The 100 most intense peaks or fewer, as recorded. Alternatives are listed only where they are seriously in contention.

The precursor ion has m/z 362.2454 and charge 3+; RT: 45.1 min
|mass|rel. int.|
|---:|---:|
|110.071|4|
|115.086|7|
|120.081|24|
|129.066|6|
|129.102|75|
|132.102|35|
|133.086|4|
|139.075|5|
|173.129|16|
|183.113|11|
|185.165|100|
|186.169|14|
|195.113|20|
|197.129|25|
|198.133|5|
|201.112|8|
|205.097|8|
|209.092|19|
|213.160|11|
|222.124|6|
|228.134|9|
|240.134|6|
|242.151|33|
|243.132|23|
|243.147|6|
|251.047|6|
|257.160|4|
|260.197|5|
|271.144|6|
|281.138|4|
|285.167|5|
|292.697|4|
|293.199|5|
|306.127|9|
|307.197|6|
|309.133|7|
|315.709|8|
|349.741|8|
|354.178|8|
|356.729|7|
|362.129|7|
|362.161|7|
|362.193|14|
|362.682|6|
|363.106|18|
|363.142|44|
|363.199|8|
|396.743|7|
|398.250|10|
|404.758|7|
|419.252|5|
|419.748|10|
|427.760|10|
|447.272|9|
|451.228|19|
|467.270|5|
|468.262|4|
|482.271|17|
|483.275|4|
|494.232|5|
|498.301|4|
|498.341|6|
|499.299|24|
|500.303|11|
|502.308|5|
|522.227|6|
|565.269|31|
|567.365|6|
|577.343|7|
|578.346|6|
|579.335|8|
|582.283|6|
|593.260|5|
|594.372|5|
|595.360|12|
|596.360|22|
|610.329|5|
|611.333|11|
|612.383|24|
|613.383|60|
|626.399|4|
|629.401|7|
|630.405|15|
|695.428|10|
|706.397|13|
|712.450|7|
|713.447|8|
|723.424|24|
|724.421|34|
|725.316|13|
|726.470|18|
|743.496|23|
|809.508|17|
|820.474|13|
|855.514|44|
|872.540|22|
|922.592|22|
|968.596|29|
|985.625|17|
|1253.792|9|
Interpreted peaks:
132.102,y1
243.147,b4 2+
260.197,y2
307.197,b5 2+
356.729,b6 2+
398.250,b3
404.758,b7-NH3 2+
467.270,b4-H2O
468.262,b4-NH3
595.360,b5-H2O
596.360,b5-NH3
613.383,b5
695.428,b6-NH3
712.450,b6
Best match: RLQSKVLKL
Confidence in the match: 0.99
Molecular formula: C49H93N15O12
Precursor error: +1.4 ppm
Matched intensity: 14%
Bond coverage: 6 of 8
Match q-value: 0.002
Protein's organism: Homo sapiens
Measured neutral mass: 1083.714 Da
Order taken from the database: R1-Q3

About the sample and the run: Sample species: Homo sapiens. Sample conditions: material: primary tumor tissue (colon); clinical group: gastrointestinal stromal tumor; extract: HLA class I peptides (W6/32 immunoprecipitation). Digestion enzyme: none used. The instrument in this experiment was Orbitrap Ascend.